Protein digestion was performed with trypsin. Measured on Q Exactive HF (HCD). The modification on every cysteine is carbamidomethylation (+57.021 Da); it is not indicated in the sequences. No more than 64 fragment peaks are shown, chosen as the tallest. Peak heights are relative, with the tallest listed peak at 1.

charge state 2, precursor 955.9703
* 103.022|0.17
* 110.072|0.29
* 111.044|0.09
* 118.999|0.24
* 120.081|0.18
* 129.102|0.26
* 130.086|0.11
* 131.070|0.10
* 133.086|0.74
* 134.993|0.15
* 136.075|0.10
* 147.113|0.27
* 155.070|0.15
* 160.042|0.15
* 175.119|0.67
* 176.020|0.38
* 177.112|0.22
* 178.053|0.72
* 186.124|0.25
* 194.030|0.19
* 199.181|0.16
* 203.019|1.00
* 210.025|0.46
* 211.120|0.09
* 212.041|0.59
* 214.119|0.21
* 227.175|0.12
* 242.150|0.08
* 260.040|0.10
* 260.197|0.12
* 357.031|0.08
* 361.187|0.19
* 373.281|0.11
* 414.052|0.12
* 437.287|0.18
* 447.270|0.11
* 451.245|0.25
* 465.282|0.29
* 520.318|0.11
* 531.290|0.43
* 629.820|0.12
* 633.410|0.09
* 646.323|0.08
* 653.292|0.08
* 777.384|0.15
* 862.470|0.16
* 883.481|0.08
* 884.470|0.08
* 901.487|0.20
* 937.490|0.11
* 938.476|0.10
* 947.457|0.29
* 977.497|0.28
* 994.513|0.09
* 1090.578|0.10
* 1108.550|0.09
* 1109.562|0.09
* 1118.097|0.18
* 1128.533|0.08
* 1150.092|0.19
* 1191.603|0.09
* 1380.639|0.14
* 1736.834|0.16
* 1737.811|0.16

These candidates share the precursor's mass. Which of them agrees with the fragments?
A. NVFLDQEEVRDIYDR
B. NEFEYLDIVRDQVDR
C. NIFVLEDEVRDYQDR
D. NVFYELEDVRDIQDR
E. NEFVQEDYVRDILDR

Answer: D

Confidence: 0.99
Assigned peaks:
120.081,immonium F
136.075,immonium Y
175.119,y1+
186.124,a2+
214.119,b2+
361.187,b3+
451.245,y7++
531.290,y4+
629.820,y10++
646.323,y5+
653.292,b5+
883.481,y7-H2O+
884.470,y7-NH3+
901.487,y7+
947.457,p-NH3++
1128.533,y9-NH3+
1380.639,b11+
1736.834,b14+